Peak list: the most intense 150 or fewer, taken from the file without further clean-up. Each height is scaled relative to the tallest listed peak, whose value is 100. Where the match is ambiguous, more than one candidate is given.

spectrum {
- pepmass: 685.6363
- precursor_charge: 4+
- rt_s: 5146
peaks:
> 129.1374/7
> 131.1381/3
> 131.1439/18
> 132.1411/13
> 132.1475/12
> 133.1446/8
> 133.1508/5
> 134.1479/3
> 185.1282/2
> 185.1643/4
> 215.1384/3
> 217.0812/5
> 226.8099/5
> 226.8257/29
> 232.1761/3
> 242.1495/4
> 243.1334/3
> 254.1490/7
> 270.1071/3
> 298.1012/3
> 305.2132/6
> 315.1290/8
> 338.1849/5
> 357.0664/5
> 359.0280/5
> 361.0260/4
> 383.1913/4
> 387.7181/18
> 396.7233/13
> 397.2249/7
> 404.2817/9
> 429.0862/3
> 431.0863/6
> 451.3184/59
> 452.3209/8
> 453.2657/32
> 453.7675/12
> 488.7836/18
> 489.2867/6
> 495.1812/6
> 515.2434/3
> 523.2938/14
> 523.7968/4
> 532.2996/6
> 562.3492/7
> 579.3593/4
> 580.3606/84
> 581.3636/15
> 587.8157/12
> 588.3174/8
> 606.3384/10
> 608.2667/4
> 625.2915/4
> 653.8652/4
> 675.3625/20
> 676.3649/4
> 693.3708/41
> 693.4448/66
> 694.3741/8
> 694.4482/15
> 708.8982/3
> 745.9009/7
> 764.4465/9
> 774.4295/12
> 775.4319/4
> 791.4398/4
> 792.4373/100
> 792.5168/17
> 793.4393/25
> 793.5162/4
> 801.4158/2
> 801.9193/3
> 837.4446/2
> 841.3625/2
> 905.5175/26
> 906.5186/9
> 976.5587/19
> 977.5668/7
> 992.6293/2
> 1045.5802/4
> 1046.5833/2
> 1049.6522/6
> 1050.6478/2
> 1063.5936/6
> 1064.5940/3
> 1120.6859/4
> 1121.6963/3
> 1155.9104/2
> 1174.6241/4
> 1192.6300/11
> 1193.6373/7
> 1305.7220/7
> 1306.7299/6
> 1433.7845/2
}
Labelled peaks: reporter ion (129.1374); reporter ion (131.1381); reporter ion (131.1439); reporter ion (132.1411); reporter ion (132.1475); reporter ion (133.1446); reporter ion (133.1508); reporter ion (134.1479); internal LA (185.1282); internal EI-CO (215.1384); internal SE (217.0812); internal IQ (242.1495); internal EI (243.1334); whole tag (305.2132); internal QGE (315.1290); b1+ (404.2817); y1+ (451.3184); y1+ isotope (452.3209); y2-H2O+ (562.3492); y2+ (580.3606); y2+ isotope (581.3636); b3+ (606.3384); b4-H2O+ (675.3625); b4-H2O+ isotope (676.3649); b4+ (693.3708); y3+ (693.4448); b4+ isotope (694.3741); y3+ isotope (694.4482); y11-H2O++ (708.8982); a5+ (764.4465); b5-H2O+ (774.4295); b5-H2O+ isotope (775.4319); b5+ (792.4373); y4+ (792.5168); b5+ isotope (793.4393); y4+ isotope (793.5162); b6+ (905.5175); b6+ isotope (906.5186); b7+ (976.5587); b7+ isotope (977.5668); y6+ (992.6293); b8-H2O+ (1045.5802); b8-H2O+ isotope (1046.5833); y7+ (1049.6522); y7+ isotope (1050.6478); b8+ (1063.5936); b8+ isotope (1064.5940); y8+ (1120.6859); y8+ isotope (1121.6963); b9-H2O+ (1174.6241); b9+ (1192.6300); b9+ isotope (1193.6373); b10+ (1305.7220); b10+ isotope (1306.7299); b11+ (1433.7845)
Proposed peptide: [+304.2071]-VSDSVLASEIQGEAGSLVIEK[+304.2071]
Estimated confidence: near certain, 99%
Bond coverage: 17 of 20 | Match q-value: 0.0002 | Observed mass: 2738.516 Da | Stretches of unproven order: S2-D3, G12-E13, S16-L17

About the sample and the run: The digest was prepared with trypsin. Instrument of acquisition: Orbitrap Fusion Lumos.